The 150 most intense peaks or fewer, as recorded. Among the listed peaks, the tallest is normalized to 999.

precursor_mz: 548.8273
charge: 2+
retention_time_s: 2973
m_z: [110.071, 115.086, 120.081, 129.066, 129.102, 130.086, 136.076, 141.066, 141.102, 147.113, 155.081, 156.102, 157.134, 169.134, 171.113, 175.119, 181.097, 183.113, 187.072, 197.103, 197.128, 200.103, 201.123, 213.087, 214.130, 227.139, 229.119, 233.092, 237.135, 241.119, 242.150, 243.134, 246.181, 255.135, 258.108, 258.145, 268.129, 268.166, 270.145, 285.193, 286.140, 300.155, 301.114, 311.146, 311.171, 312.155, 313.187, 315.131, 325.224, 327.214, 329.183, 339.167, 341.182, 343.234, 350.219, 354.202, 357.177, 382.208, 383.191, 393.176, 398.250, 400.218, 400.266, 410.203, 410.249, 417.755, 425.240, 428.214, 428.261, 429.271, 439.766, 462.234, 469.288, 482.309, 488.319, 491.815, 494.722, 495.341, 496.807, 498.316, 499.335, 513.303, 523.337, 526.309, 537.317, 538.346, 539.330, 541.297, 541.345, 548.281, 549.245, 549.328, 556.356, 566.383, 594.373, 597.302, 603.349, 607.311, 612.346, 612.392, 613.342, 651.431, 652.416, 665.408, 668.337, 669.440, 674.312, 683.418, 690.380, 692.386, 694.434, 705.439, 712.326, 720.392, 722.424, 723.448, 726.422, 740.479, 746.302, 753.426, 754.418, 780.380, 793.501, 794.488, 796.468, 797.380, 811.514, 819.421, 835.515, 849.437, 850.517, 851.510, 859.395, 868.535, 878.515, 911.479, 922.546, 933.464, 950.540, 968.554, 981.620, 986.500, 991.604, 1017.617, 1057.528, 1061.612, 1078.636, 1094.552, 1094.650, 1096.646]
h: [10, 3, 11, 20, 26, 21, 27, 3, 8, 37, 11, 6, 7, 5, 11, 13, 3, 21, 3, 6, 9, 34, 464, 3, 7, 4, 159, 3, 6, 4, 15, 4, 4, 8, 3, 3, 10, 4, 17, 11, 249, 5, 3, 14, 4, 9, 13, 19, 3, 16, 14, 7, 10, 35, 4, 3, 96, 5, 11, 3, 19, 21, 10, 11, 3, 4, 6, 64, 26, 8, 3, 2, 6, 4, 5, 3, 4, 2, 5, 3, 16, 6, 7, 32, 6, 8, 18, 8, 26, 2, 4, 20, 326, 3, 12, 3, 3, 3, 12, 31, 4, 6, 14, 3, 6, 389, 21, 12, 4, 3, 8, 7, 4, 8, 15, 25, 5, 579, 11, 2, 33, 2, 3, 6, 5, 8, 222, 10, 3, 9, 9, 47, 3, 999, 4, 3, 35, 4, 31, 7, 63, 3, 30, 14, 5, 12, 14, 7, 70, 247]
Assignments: [(129.066, "int GA"), (129.102, "y1-18"), (130.086, "y1-17"), (147.113, "y1"), (169.134, "int PV-28"), (171.113, "int LG"), (197.128, "int PV"), (200.103, "int GAA"), (201.123, "a2"), (214.130, "int GR"), (229.119, "b2"), (242.150, "int LGA"), (246.181, "y2"), (258.145, "a3"), (268.129, "b3-18"), (286.140, "b3"), (313.187, "int LGAA"), (325.224, "y3-18"), (327.214, "int LGR"), (329.183, "a4"), (339.167, "b4-18"), (343.234, "y3"), (357.177, "b4"), (398.250, "int ALGR"), (400.218, "a5"), (410.203, "b5-18"), (410.249, "int GRPV"), (428.214, "b5"), (482.309, "y4-17"), (499.335, "y4"), (513.303, "a6"), (539.330, "y5-17"), (541.297, "b6"), (556.356, "y5"), (652.416, "y6-17"), (669.440, "y6"), (723.448, "y7-17"), (726.422, "a8"), (740.479, "y7"), (754.418, "b8"), (794.488, "y8-17"), (811.514, "y8"), (851.510, "y9-17"), (868.535, "y9"), (922.546, "a10"), (950.540, "b10"), (981.620, "y10"), (1096.646, "parent")]
Likeliest peptide: DLGAALGRPVK, 99%
Mods: none
Calculated mass: 1095.6400 Da
Residues whose order the peaks leave open: none

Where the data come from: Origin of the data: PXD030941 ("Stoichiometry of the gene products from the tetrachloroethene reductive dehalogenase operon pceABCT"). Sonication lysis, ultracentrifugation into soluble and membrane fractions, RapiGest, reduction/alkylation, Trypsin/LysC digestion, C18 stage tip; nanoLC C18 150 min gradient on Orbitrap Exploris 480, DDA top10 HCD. Enzyme: trypsin. What were the spectra measured on? Orbitrap Exploris 480.